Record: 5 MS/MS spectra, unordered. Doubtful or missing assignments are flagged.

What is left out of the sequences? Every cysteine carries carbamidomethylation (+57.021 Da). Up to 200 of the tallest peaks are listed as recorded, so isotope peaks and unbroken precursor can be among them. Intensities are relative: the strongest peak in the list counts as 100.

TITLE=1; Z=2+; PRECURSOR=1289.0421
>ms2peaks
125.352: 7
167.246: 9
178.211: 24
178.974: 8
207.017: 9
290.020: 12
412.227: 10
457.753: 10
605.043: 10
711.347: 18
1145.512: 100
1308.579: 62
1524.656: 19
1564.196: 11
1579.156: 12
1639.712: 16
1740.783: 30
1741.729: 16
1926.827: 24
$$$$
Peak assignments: 711.347 y6, 1145.512 y10, 1308.579 y11, 1524.656 y13, 1639.712 y14, 1926.827 y16
Proposed sequence: YEEDLWTDTDYPSSYGSQTYR with an M+1 precursor [fairly high]

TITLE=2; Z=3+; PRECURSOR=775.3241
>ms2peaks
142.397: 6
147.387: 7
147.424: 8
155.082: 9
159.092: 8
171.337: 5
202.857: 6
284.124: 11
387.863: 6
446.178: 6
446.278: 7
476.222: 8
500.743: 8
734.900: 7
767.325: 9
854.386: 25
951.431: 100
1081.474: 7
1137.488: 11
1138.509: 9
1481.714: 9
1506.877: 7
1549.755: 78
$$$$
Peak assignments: 854.386 y6, 951.431 y7, 476.222 y7^2+, 1137.488 y9, 155.082 int. PG, 284.124 int. PGE, 159.092 Imm-W
Proposed sequence: DGGNSIEDDWPGEPSNEYWR with an M+1 precursor [low]

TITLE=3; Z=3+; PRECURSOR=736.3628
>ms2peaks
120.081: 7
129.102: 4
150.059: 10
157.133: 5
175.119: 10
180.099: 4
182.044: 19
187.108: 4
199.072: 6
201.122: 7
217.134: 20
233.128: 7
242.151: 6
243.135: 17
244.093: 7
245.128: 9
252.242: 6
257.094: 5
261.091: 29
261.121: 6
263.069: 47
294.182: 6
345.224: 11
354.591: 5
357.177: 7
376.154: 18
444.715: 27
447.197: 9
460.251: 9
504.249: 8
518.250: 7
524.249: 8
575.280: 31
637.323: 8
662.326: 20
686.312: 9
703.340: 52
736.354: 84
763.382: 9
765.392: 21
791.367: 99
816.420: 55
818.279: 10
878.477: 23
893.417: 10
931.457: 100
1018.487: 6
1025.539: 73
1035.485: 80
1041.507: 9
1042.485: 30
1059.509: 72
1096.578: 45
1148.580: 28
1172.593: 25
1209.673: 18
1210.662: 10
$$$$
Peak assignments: 175.119 y1, 345.224 y3, 460.251 y4, 575.280 y5, 703.340 y6, 816.420 y7, 931.457 y8, 1059.509 y9, 1172.593 y10, 662.326 b7, 791.367 b8, 444.715 b9^2+, 1035.485 b10, 518.250 b10^2+, 1148.580 b11, 686.312 y6-NH3, 1041.507 y9-H2O, 1042.485 y9-NH3, 1018.487 y18-NH3^2+, 217.134 int. PF-CO, 242.151 int. LQ, 243.135 int. LE, 244.093 int. QD, 245.128 int. PF, 357.177 int. LQD, 504.249 int. FLQD, 120.081 Imm-F
Proposed sequence: GPAAHDLEPFLQDLQN(deam)DVAR [high]

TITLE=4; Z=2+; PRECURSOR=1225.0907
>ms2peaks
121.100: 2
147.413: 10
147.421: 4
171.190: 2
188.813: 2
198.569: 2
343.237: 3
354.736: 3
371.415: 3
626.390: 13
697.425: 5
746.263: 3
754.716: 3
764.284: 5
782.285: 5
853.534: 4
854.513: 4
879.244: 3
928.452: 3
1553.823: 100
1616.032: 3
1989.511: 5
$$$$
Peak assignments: 343.237 y3, 626.390 y6, 697.425 y7, 1553.823 y17, 782.285 b7, 764.284 b7-H2O
Proposed sequence: DSSFDTEIPSGSEATAGVAPVSPVK with an M+1 precursor [low]

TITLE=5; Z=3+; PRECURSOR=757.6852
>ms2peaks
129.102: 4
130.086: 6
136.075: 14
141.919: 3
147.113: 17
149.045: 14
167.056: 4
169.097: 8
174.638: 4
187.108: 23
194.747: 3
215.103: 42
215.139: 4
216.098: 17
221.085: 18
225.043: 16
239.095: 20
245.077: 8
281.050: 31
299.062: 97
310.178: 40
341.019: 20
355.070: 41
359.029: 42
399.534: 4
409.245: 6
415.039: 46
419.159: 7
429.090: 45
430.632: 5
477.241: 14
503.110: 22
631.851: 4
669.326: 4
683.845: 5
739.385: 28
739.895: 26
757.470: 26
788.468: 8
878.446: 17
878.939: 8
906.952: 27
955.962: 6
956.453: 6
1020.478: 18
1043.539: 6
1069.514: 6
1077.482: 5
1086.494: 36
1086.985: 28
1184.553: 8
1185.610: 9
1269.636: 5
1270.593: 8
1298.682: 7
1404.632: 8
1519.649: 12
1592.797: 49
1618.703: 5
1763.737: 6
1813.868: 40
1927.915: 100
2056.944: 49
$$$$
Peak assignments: 147.113 y1, 310.178 y2, 409.245 y3, 739.385 y14^2+, 1592.797 y15, 906.952 y17^2+, 1927.915 y18, 2056.944 y19, 1086.494 y20^2+, 215.103 b2, 129.102 y1-H2O, 130.086 y1-NH3, 955.962 y18-NH3^2+, 1020.478 y19-NH3^2+, 1077.482 y20-H2O^2+, 187.108 a2, 245.077 int. DE, 136.075 Imm-Y
Proposed sequence: VDEN(deam)GYDSELRGGPLGSDVYK [fairly high]

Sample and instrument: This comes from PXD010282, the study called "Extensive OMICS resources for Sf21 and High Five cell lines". The study covers Spodoptera frugiperda and Trichoplusia ni. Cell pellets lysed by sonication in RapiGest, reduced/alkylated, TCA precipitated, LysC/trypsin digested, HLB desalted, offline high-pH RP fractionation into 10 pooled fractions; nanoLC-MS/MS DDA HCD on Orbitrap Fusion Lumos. The digestion used trypsin. Where isotope peaks gave a fragment's charge, it was converted to its singly charged m/z.